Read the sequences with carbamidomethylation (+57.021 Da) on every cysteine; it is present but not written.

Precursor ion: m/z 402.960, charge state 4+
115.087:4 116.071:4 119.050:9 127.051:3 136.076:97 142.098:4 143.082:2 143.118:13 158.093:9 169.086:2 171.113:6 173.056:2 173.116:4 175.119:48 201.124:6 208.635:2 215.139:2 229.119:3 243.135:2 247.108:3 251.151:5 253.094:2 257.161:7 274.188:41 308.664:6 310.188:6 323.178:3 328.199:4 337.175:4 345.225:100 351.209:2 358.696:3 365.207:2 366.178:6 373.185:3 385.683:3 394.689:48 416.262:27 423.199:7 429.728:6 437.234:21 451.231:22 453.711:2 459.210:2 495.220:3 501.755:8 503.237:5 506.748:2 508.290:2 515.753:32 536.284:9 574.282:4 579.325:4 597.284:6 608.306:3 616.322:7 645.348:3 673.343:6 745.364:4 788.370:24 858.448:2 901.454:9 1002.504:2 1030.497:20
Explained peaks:
y1 175.119
y2 274.188
y3 345.225
y3^2 173.116
y4 416.262
y4^2 208.635
y5 579.325
b2 173.056
b4 423.199
b5 536.284
b6 673.343
b6^2 337.175
b7 788.370
b7^2 394.689
b8 901.454
b8^2 451.231
b9 1030.497
b9^2 515.753
b10^2 597.284
y1-NH3 158.093
y2-NH3 257.161
y3-NH3 328.199
b7-H2O^2 385.683
b9-H2O^2 506.748
a5 508.290
a6 645.348
a9 1002.504
AA-CO internal 115.087
AA internal 143.082
AV-CO internal 143.118
AV internal 171.113
DI-CO internal 201.124
LE-CO internal 215.139
DI internal 229.119
LE internal 243.135
IH internal 251.151
HD internal 253.094
DIH internal 366.178
HDLE internal 495.220
HLHD internal 503.237
imm Y 136.076
Candidate peptides:
#1 GDIHLHDLEYAAVR (prob. 99%)
Molecular formula: C71H109N21O22; Monoisotopic mass: 1607.8056 Da; Intensity explained: 85%; Bonds covered: 11 of 13; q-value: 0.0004; Observed mass: 1607.811 Da; Stretches of unproven order: G1-D2, I3-H4

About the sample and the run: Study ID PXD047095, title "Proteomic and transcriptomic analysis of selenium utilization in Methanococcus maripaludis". The analysed material came from Methanococcus maripaludis. The study asks which genes and proteins of the methanogenic archaeon Methanococcus maripaludis respond to selenium supply. Five replicate cultures grown with selenite (culture 0) were serially passaged eight times in selenium-free medium (cultures 1 to 8), and the proteome and transcriptome of selenium-adequate and selenium-depleted cells were compared. Selenium sources and putative transporter mutants were further tested with a reporter strain. Experimental condition: strain: JJ (DSM 2067); genome: CP026606; material: cells; medium: McSe medium. Proteolytic enzyme: trypsin. Instrument: Q Exactive; fragmentation: HCD.